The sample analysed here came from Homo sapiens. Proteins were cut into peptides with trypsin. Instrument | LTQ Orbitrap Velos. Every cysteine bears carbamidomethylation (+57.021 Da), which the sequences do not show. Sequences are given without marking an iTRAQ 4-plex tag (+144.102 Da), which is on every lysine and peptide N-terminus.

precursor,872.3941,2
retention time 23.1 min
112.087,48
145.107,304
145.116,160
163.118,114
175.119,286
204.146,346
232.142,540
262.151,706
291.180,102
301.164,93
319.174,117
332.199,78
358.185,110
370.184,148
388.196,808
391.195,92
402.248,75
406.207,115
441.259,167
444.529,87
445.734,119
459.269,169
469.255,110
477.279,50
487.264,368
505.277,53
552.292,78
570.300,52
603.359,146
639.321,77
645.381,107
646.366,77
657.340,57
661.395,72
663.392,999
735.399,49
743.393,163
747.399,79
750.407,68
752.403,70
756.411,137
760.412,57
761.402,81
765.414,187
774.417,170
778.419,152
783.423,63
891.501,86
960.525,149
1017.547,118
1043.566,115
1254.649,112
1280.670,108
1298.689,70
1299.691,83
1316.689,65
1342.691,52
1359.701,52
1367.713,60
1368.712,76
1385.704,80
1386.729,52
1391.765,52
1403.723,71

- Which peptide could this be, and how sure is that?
  1. SSSVT[Phospho]S[Phospho]IDKESR (95%)

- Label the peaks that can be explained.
  663.39 is y4+; 388.20 is b3-H2O+; 262.15 is y2+; 232.14 is b1+; 487.26 is b4-H2O+; 204.15 is a1+; 145.11 is tag ion; 175.12 is y1+; 778.42 is y5+; 960.53 is y7-H3PO4+; 319.17 is b2+; 406.21 is b3+; 645.38 is y4-H2O+; 291.18 is a2+; 301.16 is b2-H2O+; 391.20 is y3+; 891.50 is y6+; 646.37 is y4-NH3+; 402.25 is internal-KE; 760.41 is y5-H2O+; 505.28 is b4+; 477.28 is a4+; 112.09 is immonium R-NH3

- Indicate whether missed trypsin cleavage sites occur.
  Missed sites: 1, after K9.

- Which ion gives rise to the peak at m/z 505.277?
  The peak at m/z 505.277 is b4+: the first 4 residues (SSSV), charge 1+.

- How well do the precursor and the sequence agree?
  We calculate m/z 872.3939, so the error is +0.2 ppm.

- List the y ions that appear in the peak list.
  y1, y2, y3, y4, y5 and y6.